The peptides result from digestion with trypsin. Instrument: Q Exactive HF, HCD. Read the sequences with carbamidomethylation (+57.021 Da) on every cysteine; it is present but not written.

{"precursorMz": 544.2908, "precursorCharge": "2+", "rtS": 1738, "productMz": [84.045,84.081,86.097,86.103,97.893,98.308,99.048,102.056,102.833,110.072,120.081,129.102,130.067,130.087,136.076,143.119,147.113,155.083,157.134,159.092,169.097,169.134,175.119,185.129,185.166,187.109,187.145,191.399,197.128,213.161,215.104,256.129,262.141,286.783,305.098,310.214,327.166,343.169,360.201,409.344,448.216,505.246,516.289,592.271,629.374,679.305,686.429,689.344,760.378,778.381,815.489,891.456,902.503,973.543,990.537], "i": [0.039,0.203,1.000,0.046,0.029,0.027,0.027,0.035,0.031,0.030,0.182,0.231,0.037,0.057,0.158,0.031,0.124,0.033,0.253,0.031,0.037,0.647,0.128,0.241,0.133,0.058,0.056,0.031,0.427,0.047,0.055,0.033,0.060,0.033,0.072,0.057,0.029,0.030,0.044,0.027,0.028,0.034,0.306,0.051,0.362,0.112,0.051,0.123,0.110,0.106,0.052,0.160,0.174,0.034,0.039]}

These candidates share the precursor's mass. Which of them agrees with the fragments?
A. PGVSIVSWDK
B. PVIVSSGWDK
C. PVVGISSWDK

B fits best. The matched b and y ions number 5 for A, 11 for B and 6 for C.

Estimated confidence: almost certain
Fragment matches: y1 147.113, y2 262.141, y3 448.216, y4 505.246, y5 592.271, y6 679.305, y7 778.381, y8 891.456, y9 990.537, b2 197.128, b3 310.214, y1-H2O 129.102, y1-NH3 130.087, a2 169.134, internal VS-H2O 169.097, internal VI-CO 185.166, internal VS 187.109, internal VI 213.161, Imm-K-NH3 84.081, Imm-L/I 86.097, Imm-W 159.092